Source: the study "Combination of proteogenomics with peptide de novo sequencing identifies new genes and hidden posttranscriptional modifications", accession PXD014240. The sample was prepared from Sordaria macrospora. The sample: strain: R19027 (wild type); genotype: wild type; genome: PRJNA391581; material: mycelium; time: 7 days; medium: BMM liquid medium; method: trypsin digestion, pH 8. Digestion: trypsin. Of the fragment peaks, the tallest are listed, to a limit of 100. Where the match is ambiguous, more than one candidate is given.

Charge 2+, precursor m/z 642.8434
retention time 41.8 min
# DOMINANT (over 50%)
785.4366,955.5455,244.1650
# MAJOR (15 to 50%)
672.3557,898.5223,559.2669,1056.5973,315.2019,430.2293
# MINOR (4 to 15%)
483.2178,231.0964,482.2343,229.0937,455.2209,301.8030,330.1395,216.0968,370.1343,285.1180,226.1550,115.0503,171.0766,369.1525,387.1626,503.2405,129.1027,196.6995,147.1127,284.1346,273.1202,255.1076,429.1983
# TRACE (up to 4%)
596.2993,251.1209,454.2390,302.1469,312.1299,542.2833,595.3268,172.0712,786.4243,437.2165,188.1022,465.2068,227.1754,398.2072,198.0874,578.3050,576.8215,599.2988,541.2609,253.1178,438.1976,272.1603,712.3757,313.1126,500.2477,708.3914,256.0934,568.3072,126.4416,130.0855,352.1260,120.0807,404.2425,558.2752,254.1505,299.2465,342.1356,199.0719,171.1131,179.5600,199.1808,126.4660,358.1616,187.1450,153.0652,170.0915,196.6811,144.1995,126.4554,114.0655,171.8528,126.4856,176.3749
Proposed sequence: GGNTGILLEDAPK
Assignment confidence: 99%
Modifications: none
Formula: C55H93N15O20
Precursor mass error: +0.1 ppm
Explained intensity: 80%
Bond coverage: 11 of 12
Cleavage: one end was not made by the enzyme
Residues the ladder does not order: none
Peak identities: 147.1127 (y1), 244.1650 (y2), 315.2019 (y3), 430.2293 (y4), 559.2669 (y5), 672.3557 (y6), 785.4366 (y7), 898.5223 (y8), 955.5455 (y9), 1056.5973 (y10), 115.0503 (b2), 229.0937 (b3), 330.1395 (b4), 387.1626 (b5), 500.2477 (b6), 129.1027 (y1-H2O), 130.0855 (y1-NH3), 226.1550 (y2-H2O), 541.2609 (y5-H2O), 576.8215 (y11-H2O²⁺), 312.1299 (b4-H2O), 313.1126 (b4-NH3), 369.1525 (b5-H2O), 370.1343 (b5-NH3), 482.2343 (b6-H2O), 483.2178 (b6-NH3), 595.3268 (b7-H2O), 596.2993 (b7-NH3), 302.1469 (a4), 171.1131 (internal-GI), 172.0712 (internal-GN), 188.1022 (internal-NT-CO), 198.0874 (internal-NT-H2O), 199.1808 (internal-IL-CO), 216.0968 (internal-NT), 227.1754 (internal-IL), 254.1505 (internal-TGI-H2O), 255.1076 (internal-GNT-H2O), 272.1603 (internal-TGI), 273.1202 (internal-GNT), 358.1616 (internal-LED), 429.1983 (internal-LEDA)